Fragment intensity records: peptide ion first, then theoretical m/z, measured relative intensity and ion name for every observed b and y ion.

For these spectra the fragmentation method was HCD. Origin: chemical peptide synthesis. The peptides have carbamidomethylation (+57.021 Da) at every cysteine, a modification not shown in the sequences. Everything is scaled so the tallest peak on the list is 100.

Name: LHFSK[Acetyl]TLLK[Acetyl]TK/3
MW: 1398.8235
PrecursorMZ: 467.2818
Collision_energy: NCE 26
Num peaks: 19
147.113 3 y1
248.160 13 y2
251.150 18 b2
266.179 6 y4²⁺
322.721 4 y5²⁺
328.182 5 b5²⁺
373.245 1 y6²⁺
378.706 20 b6²⁺
398.219 9 b3
418.266 42 y3
435.248 3 b7²⁺
485.251 5 b4
531.350 100 y4
644.434 38 y5
655.356 14 b5
745.482 20 y6
756.404 24 b6
869.488 8 b7
982.572 2 b8

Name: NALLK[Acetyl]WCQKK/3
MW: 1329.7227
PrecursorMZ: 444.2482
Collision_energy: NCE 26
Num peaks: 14
147.113 7 y1
186.087 12 b2
275.208 3 y2
299.171 5 b3
375.192 10 y5²⁺
403.266 2 y3
460.245 42 y6²⁺
516.787 100 y7²⁺
563.297 7 y4
573.329 60 y8²⁺
608.847 25 y9²⁺
749.376 22 y5
919.482 13 y6
1032.566 2 y7

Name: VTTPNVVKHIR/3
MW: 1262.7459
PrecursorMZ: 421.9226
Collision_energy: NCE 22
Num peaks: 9
201.123 15 b2
425.262 3 y3
433.272 3 y7²⁺
481.798 45 y8²⁺
532.322 100 y9²⁺
553.357 3 y4
582.846 70 y10²⁺
652.425 3 y5
962.589 2 y8

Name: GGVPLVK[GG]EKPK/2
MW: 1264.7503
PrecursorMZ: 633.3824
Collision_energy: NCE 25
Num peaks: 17
214.119 3 b3
244.166 6 y2
311.171 1 b4
372.261 2 y3
424.255 2 b5
501.303 2 y4
523.324 2 b6
526.827 100 y8²⁺
576.361 4 y9²⁺
604.872 1 y10²⁺
743.441 5 y5
765.462 1 b7
842.509 5 y6
894.504 2 b8
955.594 2 y7
1022.599 3 b9
1052.646 15 y8

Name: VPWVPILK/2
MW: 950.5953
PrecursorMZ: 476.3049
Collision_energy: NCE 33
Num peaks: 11
147.113 14 y1
197.128 7 b2
260.197 13 y2
383.208 19 b3
426.771 100 y7²⁺
470.334 54 y4
482.276 3 b4
569.402 26 y5
692.413 2 b6
755.481 37 y6
852.534 12 y7

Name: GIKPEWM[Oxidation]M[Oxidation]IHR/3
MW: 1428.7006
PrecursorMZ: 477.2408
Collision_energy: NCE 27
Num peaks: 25
156.593 2 y2²⁺
171.113 7 b2
175.119 25 y1
213.135 1 y3²⁺
286.652 3 y4²⁺
299.208 2 b3
312.178 21 y2
356.195 3 b6²⁺
360.170 6 y5²⁺
396.261 4 b4
425.262 16 y3
429.713 5 b7²⁺
453.210 9 y6²⁺
517.731 3 y7²⁺
525.303 9 b5
566.257 100 y8²⁺
572.297 17 y4
628.302 2 b10²⁺
630.305 59 y9²⁺
711.382 10 b6
719.333 8 y5
858.418 3 b7
905.412 7 y6
1005.453 1 b8
1034.455 4 y7

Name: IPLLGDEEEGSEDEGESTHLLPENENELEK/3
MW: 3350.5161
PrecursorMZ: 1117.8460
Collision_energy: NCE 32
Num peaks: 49
147.113 9 y1
211.144 72 b2
276.155 10 y2
324.228 52 b3
389.239 11 y3
437.312 12 b4
494.334 3 b5
518.282 5 y4
551.257 1 y9²⁺
609.361 8 b6
632.325 11 y5
732.870 5 y12²⁺
738.403 8 b7
761.368 4 y6
783.394 1 y13²⁺
826.910 2 y14²⁺
867.446 8 b8
875.411 10 y7
919.942 3 y16²⁺
984.463 4 y17²⁺
996.488 5 b9
1004.453 9 y8
1012.932 16 b19²⁺
1041.977 2 y18²⁺
1053.510 1 b10
1069.474 14 b20²⁺
1101.506 100 y9
1106.498 2 y19²⁺
1126.016 7 b21²⁺
1140.542 1 b11
1150.014 3 y20²⁺
1178.525 8 y21²⁺
1214.590 30 y10
1243.046 5 y22²⁺
1269.584 2 b12
1307.567 3 y23²⁺
1327.674 12 y11
1372.089 4 y24²⁺
1384.611 5 b13
1429.602 2 y25²⁺
1458.113 12 y26²⁺
1464.733 5 y12
1514.655 7 y27²⁺
1565.781 2 y13
1571.197 2 y28²⁺
1652.813 3 y14
1786.750 1 b17
1838.877 1 y16
1967.919 1 y17